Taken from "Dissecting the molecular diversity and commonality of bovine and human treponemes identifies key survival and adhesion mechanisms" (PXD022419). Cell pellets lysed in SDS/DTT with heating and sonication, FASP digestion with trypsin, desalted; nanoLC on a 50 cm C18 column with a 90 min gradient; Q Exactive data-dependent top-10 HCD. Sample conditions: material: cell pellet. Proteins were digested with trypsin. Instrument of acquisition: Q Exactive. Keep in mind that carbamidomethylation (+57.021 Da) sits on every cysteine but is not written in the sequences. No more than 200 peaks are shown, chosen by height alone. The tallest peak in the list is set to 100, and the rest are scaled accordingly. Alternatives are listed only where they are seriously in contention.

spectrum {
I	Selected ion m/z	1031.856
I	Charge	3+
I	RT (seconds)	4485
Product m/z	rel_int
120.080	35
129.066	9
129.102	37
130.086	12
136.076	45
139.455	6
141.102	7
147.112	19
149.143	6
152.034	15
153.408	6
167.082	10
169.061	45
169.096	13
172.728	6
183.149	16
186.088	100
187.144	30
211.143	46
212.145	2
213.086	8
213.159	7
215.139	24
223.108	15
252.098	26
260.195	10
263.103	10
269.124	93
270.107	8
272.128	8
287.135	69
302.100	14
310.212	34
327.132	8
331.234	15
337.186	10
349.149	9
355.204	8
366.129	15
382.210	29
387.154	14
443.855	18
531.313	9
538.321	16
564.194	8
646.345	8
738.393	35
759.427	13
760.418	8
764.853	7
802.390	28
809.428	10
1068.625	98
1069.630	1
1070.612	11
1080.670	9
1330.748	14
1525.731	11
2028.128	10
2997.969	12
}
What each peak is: b2 = 186.088 | y10 = 1068.625 | b3-H2O = 269.124 | b3 = 287.135 | int(PL) = 211.143 | b2-NH3 = 169.061 | immonium Y = 136.076 | y1-H2O = 129.102 | immonium F = 120.080 | int(VPL) = 310.212 | int(TI-CO) = 187.144 | b4-H2O = 382.210 | int(TI) = 215.139 | y1 = 147.112 | int(PLVID) = 538.321 | int(PL-CO) = 183.149 | y3 = 331.234 | int(DAD) = 302.100 | y12 = 1330.748 | int(DAEA) = 387.154 | y7 = 759.427 | y1-NH3 = 130.086 | y2 = 260.195 | int(DF) = 263.103 | int(NAY) = 349.149 | y5 = 531.313 | b3-NH3 = 270.107 | y6 = 646.345 | int(IV) = 213.159 | int(PL) 13C = 212.145 | y10 13C = 1069.630
Leading candidate: GQTIVDFDADLCDKNAYVPLVIDAEALK (good, 90%)
Intensity explained: 72%
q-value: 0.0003
Measured neutral mass: 3092.546 Da
Order taken from the database: G1-Q2, I4-A16, Y17-V18, P19-V21, A24-E25